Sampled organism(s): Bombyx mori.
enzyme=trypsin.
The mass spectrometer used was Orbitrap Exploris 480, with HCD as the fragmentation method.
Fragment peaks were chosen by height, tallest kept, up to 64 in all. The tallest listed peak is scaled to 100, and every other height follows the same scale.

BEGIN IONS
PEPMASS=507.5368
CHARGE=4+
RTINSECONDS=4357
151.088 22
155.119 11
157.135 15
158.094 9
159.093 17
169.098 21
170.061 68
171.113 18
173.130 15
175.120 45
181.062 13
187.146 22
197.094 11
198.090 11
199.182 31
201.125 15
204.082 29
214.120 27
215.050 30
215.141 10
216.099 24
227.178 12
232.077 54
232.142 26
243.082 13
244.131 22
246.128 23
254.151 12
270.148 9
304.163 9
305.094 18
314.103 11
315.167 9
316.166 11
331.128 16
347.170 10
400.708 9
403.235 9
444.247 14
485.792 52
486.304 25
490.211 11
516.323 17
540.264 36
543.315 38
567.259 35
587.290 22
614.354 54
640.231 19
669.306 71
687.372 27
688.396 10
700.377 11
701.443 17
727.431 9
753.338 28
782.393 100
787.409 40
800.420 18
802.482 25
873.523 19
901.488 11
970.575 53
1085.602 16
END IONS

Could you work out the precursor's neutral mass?
Result 2026.118 Da; calc: (m/z − 1.00728) × 4.

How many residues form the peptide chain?
18 amino acid residues.

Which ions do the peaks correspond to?
mz,ion
175.12,y(1) +R
304.16,y(2) +E
403.24,y(3) +V
516.32,y(4) +I
701.44,y(5) +K(cam)
802.48,y(6) +T
873.52,y(7) +A
970.58,y(8) +P
485.79,y(8)++
1085.60,y(9) +D
244.13,b(2) +KD
444.25,b(4) +SL
543.32,b(5) +V
614.35,b(6) +A
727.43,b(7) +I
158.09,y(1)-NH3
270.15,int. PAT
331.13,int. SQD

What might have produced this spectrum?
KDSLVAISQDPATK(cam)IVER
Assignment confidence: fairly confident

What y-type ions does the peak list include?
y1, y2, y3, y4, y5, y6, y7, y8 and y9.

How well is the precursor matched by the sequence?
The calculated m/z is 507.5337, so the error is +6.0 ppm.

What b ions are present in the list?
b2, b4, b5, b6 and b7.